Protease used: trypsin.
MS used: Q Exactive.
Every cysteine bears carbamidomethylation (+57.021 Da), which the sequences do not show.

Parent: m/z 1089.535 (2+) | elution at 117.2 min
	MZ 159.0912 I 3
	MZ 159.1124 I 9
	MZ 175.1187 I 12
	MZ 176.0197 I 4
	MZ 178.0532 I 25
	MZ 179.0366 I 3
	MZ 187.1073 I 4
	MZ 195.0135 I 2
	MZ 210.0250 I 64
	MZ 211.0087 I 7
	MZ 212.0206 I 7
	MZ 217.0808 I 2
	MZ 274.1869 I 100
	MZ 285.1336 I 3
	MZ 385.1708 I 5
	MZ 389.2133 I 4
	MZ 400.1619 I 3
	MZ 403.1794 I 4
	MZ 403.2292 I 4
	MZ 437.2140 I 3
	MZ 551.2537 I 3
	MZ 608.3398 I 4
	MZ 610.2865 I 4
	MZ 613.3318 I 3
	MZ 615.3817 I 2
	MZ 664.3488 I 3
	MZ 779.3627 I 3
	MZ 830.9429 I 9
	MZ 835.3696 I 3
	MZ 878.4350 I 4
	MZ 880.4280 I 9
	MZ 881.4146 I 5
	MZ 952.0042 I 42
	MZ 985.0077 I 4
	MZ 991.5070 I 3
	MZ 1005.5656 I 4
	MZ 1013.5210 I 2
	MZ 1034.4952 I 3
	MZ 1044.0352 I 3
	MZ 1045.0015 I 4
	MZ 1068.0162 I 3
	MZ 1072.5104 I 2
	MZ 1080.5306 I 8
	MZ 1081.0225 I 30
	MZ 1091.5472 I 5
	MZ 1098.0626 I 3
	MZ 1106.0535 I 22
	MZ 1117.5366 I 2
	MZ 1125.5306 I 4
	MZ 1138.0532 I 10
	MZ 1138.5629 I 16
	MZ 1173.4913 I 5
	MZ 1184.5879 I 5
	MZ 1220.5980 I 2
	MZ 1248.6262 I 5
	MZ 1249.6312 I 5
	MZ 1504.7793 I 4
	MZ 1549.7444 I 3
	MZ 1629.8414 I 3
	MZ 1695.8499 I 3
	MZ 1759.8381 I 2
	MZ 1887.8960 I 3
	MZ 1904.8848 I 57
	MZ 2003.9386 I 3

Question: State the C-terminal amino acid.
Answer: R, arginine.

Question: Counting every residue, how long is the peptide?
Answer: The peptide is 17 residues long.

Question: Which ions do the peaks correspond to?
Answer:
175.1187 → y1
274.1869 → y2
389.2133 → y3
615.3817 → y5
1005.5656 → y8
1504.7793 → y12
830.9429 → y13++
952.0042 → y15++
1173.4913 → b9
1904.8848 → b15
2003.9386 → b16
1080.5306 → precursor-H2O++
1081.0225 → precursor-NH3++

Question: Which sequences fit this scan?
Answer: CDLERQNQEYQVLLDVR, confident